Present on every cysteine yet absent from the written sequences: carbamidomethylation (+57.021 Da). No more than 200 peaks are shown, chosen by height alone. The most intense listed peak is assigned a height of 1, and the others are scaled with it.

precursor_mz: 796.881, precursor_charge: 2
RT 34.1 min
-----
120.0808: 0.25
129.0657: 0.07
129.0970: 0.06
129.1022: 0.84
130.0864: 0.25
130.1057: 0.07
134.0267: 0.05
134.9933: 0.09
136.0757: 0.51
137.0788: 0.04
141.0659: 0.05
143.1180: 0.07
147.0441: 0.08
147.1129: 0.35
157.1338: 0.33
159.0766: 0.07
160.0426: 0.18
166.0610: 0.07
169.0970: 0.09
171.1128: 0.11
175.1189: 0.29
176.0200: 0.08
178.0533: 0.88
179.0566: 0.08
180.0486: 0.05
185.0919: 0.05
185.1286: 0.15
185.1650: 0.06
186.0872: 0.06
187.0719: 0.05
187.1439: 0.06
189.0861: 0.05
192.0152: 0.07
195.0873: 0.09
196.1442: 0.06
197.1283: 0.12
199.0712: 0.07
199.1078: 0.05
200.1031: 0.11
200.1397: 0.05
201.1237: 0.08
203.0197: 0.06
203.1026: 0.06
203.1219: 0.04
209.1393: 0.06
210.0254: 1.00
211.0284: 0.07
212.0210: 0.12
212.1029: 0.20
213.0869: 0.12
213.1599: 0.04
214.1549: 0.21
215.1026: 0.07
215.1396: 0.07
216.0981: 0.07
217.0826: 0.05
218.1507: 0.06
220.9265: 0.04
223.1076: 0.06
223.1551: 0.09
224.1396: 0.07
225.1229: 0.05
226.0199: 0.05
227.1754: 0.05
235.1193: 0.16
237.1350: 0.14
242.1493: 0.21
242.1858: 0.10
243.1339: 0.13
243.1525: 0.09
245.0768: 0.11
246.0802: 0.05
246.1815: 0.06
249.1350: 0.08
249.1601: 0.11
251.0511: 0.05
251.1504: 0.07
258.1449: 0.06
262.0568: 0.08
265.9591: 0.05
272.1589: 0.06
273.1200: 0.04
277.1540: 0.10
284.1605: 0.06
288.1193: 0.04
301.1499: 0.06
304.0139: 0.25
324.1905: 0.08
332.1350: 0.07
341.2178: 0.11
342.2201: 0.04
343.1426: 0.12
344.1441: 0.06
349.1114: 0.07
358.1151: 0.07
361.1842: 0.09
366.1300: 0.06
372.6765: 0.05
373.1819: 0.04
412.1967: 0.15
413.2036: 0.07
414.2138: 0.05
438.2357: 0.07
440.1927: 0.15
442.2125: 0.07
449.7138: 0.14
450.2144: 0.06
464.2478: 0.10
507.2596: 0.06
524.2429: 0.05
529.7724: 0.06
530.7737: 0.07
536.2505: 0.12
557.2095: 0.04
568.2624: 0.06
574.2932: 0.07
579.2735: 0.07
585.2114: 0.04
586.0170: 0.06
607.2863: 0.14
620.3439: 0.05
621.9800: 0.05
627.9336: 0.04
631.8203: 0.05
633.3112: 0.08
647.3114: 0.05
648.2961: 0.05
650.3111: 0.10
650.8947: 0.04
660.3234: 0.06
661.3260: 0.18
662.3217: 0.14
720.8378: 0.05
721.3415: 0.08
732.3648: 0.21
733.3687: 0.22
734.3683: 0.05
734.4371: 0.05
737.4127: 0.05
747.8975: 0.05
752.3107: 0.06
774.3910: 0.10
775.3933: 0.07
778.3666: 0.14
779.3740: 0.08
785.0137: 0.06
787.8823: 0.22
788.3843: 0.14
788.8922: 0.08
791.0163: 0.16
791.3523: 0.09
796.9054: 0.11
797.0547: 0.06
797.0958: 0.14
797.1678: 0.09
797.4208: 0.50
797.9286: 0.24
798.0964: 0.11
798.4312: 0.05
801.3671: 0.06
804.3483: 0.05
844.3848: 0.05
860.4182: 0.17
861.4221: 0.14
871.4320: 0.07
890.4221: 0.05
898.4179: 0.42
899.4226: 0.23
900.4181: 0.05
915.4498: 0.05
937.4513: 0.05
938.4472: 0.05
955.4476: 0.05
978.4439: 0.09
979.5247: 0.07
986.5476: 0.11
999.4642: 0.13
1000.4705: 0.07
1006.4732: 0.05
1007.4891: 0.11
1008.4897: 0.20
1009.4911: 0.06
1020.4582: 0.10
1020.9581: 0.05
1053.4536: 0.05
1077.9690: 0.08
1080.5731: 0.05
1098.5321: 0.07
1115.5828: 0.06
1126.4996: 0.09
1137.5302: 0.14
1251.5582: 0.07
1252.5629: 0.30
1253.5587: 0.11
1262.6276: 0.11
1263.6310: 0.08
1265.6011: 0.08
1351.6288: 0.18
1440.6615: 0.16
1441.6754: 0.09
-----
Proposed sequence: QLVDEFQ(+0.98)ASGGVGER
Certainty: uncertain, 55%
Lower-ranked matches: anything else (uncertain, 45%)
Peaks accounted for: 175.1189: y1, 361.1842: y3, 574.2932: y6, 661.3260: y7, 1008.4897: y10, 1137.5302: y11, 1252.5629: y12, 1351.6288: y13, 242.1493: b2, 341.2178: b3, 732.3648: b6, 224.1396: b2-H2O, 225.1229: b2-NH3, 324.1905: b3-NH3, 438.2357: b4-H2O, 568.2624: b5-NH3, 844.3848: b7-NH3, 214.1549: a2, 787.8823: precursor-H2O^2, 120.0808: F immonium, 342.2201: b3 iso1, 788.3843: precursor-H2O^2 iso1, 788.8922: precursor-H2O^2 iso2, 1009.4911: y10 iso1, 1253.5587: y12 iso1

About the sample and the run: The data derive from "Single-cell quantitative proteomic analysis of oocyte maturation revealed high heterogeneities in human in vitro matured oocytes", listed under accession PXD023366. Species of origin: Homo sapiens. The sample: material: oocyte (single cell); time: germinal vesicle stage; treatment: none (immature). Proteins were subjected to digestion with trypsin. Precursors were fragmented using HCD; instrument: Q Exactive HF.